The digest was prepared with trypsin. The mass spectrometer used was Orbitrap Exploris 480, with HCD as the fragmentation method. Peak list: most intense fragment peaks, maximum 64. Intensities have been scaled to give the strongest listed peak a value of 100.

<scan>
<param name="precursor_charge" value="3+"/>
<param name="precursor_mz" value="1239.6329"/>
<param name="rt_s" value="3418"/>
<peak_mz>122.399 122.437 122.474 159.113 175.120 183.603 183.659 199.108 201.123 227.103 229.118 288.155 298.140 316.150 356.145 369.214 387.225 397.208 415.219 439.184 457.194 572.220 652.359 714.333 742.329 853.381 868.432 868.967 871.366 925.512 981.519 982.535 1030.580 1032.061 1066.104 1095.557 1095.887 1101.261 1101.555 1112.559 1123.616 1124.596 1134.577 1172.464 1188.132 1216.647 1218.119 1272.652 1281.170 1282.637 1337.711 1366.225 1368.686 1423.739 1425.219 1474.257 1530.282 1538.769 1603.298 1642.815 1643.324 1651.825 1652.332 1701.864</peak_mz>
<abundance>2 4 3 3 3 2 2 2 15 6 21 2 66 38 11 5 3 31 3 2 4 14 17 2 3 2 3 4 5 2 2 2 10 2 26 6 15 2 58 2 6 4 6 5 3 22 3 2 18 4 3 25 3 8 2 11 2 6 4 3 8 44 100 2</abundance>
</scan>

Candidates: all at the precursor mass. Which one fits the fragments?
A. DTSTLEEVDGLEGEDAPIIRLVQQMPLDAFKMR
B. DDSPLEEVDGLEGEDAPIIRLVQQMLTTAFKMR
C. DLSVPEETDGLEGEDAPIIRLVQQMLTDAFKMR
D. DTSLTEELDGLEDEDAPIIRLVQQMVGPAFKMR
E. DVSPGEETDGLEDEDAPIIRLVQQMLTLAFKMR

The answer is C. b and y ions that find a matching peak: 2 for A, 2 for B, 25 for C, 2 for D and 2 for E.

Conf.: fairly confident, 90%
Ion assignments: y29(2+) M+1 = 1652.332, b3-H2O = 298.140, y29(2+) = 1651.825, b3 = 316.150, b4-H2O = 397.208, y18(2+) = 1066.104, y24(2+) = 1366.225, y21(2+) = 1216.647, b2 = 229.118, y22(2+) = 1281.170, y5 = 652.359, a2 = 201.123, int(PEETD) = 572.220, y26(2+) = 1474.257, int(PEE) = 356.145, y17(2+) = 1030.580, y25(2+) = 1423.739, y29-NH3(2+) = 1643.324, y30(3+) = 1134.577, y19(2+) = 1123.616, int(PE) = 227.103, y27(2+) = 1538.769, int(PEET) = 457.194, y14(2+) = 868.967, y28(2+) = 1603.298, b4 = 415.219, y23(2+) = 1337.711, a4 = 387.225, y7 = 868.432, y11 = 1368.686, y1 = 175.120, y20(2+) = 1188.132, y29-H2O(2+) = 1642.815, y8 = 981.519, b26(2+) = 1425.219, y27-NH3(2+) = 1530.282, a3 = 288.155, y22-NH3(2+) = 1272.652, y15(2+) = 925.512, int(PE-CO) = 199.108, y9 = 1112.559